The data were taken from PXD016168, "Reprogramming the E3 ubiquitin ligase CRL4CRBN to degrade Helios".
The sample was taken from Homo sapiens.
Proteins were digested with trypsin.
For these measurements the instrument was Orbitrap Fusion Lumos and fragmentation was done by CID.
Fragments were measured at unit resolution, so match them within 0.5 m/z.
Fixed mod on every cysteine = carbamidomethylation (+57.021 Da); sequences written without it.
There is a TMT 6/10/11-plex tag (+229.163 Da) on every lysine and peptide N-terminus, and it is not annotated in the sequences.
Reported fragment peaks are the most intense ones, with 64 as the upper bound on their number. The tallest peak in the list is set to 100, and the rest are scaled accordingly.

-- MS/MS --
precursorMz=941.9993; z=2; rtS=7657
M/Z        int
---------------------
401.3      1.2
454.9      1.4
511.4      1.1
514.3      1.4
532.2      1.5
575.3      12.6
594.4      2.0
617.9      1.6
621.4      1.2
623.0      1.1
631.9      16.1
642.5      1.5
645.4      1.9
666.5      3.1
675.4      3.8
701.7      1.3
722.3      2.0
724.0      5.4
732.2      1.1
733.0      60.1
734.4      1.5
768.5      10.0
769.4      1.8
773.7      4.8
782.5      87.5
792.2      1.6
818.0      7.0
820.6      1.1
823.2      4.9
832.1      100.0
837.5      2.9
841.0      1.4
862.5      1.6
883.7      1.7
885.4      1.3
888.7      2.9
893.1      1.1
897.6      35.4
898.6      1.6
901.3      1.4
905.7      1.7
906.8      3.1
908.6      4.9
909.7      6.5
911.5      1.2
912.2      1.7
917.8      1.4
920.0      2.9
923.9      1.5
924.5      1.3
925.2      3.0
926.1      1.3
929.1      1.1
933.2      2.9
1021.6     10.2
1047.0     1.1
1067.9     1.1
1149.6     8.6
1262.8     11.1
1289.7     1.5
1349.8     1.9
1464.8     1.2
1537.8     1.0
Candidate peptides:
#1 VQHQDALQISDVVMA	99%
Modified residues: only the fixed ones
Theoretical neutral mass: 1881.9821 Da
Cleavages seen: 11 of 14
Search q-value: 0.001
Peptide ends: one end was not made by the enzyme
Residues whose order the peaks leave open: V1-H3, Q4-D5
Marked peaks:
832.1 → b(13)^2
782.5 → b(12)^2
733.0 → b(11)^2
897.6 → b(14)^2
631.9 → b(9)^2
575.3 → b(8)^2
1262.8 → b(9)
1021.6 → b(7)
1149.6 → b(8)
724.0 → b(11)-18^2
908.6 → b(6)
675.4 → b(10)^2
933.2 → precursor-18^2
837.5 → b(5)
594.4 → b(3)